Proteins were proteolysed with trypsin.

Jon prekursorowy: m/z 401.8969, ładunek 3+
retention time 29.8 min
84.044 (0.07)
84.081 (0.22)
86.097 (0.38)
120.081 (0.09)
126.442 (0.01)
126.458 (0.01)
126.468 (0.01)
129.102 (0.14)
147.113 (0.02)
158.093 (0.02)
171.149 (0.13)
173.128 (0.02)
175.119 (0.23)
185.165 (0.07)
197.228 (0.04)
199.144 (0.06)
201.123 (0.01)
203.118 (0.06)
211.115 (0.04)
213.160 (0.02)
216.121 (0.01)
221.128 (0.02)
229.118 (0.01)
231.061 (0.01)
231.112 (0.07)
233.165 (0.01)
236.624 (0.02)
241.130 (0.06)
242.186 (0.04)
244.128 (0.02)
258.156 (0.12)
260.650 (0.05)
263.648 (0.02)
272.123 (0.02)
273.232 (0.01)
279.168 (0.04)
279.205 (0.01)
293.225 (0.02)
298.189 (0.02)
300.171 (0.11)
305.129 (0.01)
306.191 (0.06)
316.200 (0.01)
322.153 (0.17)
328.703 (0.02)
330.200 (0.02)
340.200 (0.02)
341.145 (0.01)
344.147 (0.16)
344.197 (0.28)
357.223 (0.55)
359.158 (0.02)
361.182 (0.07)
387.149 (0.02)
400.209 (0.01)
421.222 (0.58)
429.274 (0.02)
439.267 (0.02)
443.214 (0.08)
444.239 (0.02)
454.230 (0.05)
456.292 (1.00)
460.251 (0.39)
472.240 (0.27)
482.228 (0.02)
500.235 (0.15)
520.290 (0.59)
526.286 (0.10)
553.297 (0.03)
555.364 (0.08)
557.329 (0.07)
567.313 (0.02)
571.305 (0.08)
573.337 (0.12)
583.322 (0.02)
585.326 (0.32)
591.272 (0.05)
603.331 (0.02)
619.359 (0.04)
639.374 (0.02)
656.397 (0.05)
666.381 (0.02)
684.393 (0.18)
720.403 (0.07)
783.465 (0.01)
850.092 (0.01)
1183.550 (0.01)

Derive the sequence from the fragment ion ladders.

With m/z 401.8969 and charge 3+, the precursor has a neutral mass of 1202.669 Da.

From a start of water plus a proton (19.018), the y ions read from the C-terminal end:
y1 175.119: +156.101 = R
y2 322.153: +147.034 = M(+15.99)
y3 421.222: +99.069 = V
y4 520.290: +99.068 = V
y5 619.359: +99.069 = V
Subtracting the last y ion from MH+: 584.32 = a gap of unknown composition

b series, N-terminal residue first, counted from a proton (1.007):
b2 242.186: +241.179 = a gap that may be K + L/I (this step gives no order)
b4 472.240: +230.054 = maybe D + D
b5 585.326: +113.086 = L/I
b6 684.393: +99.067 = V
b7 783.465: +99.072 = V
From the last b ion to the whole peptide (MH+, less water): 402.20 = a gap of unknown composition

These steps get as far as <241.179><230.054>LVVVM[Oxidation]R, leaving the gaps open. L stands for leucine or isoleucine, which have the same mass.

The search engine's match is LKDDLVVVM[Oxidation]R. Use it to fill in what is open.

241.179 Da is LK, whose residues add up to 241.179.
230.054 Da is DD, whose residues add up to 230.054.
The whole peptide comes to 1202.669 Da, against 1202.669 measured.

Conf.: 99%
Peak assignments: 175.119: y1 | 322.153: y2 | 421.222: y3 | 211.115: y3 2+ | 520.290: y4 | 260.650: y4 2+ | 619.359: y5 | 242.186: b2 | 472.240: b4 | 236.624: b4 2+ | 585.326: b5 | 684.393: b6 | 783.465: b7 | 158.093: y1-NH3 | 258.156: y2-CH4SO | 305.129: y2-NH3 | 357.223: y3-CH4SO | 456.292: y4-CH4SO | 555.364: y5-CH4SO | 454.230: b4-H2O | 567.313: b5-H2O | 666.381: b6-H2O | 557.329: a5 | 656.397: a6 | 344.147: int DDL | 359.158: int KDD | 443.214: int DDLV | 84.081: immonium K-NH3 | 86.097: immonium L/I